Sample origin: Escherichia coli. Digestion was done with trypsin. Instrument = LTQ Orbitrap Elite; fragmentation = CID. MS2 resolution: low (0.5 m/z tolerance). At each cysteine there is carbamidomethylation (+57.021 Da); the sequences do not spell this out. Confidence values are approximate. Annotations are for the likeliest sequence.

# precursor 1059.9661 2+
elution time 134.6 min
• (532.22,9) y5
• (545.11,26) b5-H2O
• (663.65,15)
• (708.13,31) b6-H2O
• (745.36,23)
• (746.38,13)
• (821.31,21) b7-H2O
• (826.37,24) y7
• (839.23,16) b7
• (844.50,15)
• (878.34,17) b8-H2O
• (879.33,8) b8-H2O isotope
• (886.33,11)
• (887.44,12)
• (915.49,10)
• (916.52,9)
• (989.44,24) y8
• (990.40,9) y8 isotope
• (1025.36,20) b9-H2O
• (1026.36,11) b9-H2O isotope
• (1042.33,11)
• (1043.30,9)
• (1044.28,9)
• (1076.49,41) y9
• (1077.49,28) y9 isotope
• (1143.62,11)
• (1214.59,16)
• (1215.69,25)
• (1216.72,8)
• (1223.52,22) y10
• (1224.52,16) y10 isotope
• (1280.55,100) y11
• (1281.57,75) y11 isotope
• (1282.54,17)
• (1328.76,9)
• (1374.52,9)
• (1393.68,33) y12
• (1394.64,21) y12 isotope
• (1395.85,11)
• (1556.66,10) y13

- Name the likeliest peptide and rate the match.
  EGTCDYLGFSYYMTNAVK - high

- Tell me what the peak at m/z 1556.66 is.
  The signal at m/z 1556.66 corresponds to y13, namely the last 13 residues (YLGFSYYMTNAVK), charge 1+.

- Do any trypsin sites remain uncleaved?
  The peptide contains none.

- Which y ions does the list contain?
  y5, y7, y8, y9, y10, y11, y12 and y13.

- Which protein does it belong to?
  6-phospho-beta-glucosidase BglA (bglA, Q46829), residues 306 to 323.